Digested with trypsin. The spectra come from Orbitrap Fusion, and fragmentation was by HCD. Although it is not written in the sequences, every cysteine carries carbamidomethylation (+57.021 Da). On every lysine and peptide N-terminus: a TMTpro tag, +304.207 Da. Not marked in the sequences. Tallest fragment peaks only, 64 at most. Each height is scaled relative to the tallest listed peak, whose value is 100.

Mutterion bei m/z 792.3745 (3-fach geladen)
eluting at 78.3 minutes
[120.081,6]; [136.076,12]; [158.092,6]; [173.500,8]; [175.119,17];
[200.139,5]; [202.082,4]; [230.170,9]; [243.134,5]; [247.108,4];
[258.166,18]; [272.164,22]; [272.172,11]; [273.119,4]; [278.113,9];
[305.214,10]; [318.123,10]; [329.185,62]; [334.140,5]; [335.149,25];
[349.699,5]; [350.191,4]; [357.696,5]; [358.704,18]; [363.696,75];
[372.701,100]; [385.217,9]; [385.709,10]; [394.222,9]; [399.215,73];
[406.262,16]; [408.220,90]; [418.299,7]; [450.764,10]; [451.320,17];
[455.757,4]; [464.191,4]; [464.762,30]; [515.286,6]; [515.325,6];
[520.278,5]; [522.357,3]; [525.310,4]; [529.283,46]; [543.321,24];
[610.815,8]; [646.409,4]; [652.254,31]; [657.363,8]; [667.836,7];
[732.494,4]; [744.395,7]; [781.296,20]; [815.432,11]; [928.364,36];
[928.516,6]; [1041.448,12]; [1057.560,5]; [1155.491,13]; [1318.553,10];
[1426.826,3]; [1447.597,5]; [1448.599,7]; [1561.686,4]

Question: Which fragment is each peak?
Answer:
* 175.119 = y1
* 335.149 = y2
* 464.191 = y3
* 652.254 = y5
* 781.296 = y6
* 928.364 = y7
* 1041.448 = y8
* 1155.491 = y9
* 1318.553 = y10
* 1447.597 = y11
* 406.262 = b1
* 543.321 = b2
* 272.164 = b2++
* 657.363 = b3
* 329.185 = b3++
* 744.395 = b4
* 372.701 = b4++
* 815.432 = b5
* 408.220 = b5++
* 928.516 = b6
* 464.762 = b6++
* 1057.560 = b7
* 529.283 = b7++
* 610.815 = b8++
* 667.836 = b9++
* 158.092 = y1-NH3
* 318.123 = y2-NH3
* 525.310 = b2-H2O
* 363.696 = b4-H2O++
* 399.215 = b5-H2O++
* 455.757 = b6-H2O++
* 520.278 = b7-H2O++
* 515.325 = a2
* 202.082 = internal-NS
* 243.134 = internal-LE
* 273.119 = internal-NSA
* 278.113 = internal-YN
* 334.140 = internal-FEG
* 120.081 = imm. F
* 136.076 = imm. Y
* 305.214 = intact tag
* 1448.599 = y11 M+1

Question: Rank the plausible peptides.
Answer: THNSALEYNIFEGMECR [very high, 99%]

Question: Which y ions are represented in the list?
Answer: y1, y2, y3, y5, y6, y7, y8, y9, y10 and y11.

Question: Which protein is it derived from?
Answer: Dihydropyrimidinase-related protein 2 (Dpysl2, P47942), residues 424 to 440.

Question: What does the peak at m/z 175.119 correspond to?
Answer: Ion: y1. m/z: 175.119. Corresponds to the last residue (R), charge 1+.

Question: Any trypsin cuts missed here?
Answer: Zero.